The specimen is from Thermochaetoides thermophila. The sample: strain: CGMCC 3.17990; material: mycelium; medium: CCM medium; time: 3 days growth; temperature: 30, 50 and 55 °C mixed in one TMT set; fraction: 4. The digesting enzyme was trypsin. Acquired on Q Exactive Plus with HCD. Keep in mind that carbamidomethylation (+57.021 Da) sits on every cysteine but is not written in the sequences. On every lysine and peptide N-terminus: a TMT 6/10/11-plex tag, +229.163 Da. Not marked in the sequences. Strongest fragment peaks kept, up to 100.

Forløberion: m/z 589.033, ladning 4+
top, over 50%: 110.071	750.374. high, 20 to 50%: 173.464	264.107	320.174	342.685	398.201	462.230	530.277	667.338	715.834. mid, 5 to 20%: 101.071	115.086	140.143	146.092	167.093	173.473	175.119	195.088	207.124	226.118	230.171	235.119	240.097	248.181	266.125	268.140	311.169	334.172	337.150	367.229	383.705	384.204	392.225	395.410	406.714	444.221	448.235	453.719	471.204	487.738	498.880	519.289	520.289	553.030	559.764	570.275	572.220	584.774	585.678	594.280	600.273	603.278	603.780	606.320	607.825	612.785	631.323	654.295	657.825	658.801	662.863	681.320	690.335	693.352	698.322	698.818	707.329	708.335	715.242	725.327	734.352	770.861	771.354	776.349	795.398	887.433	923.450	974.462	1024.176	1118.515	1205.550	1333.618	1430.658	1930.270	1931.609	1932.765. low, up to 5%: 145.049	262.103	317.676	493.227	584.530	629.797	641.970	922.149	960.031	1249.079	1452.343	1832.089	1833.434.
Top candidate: GQDHQQPQSGSSHGSSSGVTR
ID confidence: confident
Modified residues: only the fixed ones
Intensity explained: 58%
Bonds covered: 14 of 20
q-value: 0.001
Neutral mass: 2352.103 Da
Residues whose order the peaks leave open: G1-D3, G10-S11, S17-T20
Assignments:
175.119: y1
519.289: y5
606.320: y6
693.352: y7
750.374: y8
887.433: y9
444.221: y9^2
974.462: y10
487.738: y10^2
1118.515: y12
559.764: y12^2
1205.550: y13
603.278: y13^2
1333.618: y14
1430.658: y15
715.834: y15^2
530.277: b3
667.338: b4
334.172: b4^2
795.398: b5
398.201: b5^2
923.450: b6
462.230: b6^2
690.335: b11^2
658.801: y14-17^2
770.861: y16-18^2
771.354: y16-17^2
453.719: b6-17^2
681.320: b11-18^2
725.327: b12-17^2
584.530: precursor-18^4
584.774: precursor-17^4
167.093: internal HG-28
195.088: internal HG
226.118: internal QP
262.103: internal SSS
266.125: internal HQ
101.071: imm. Q
110.071: imm. H
230.171: tag ion
603.780: y13^2 13C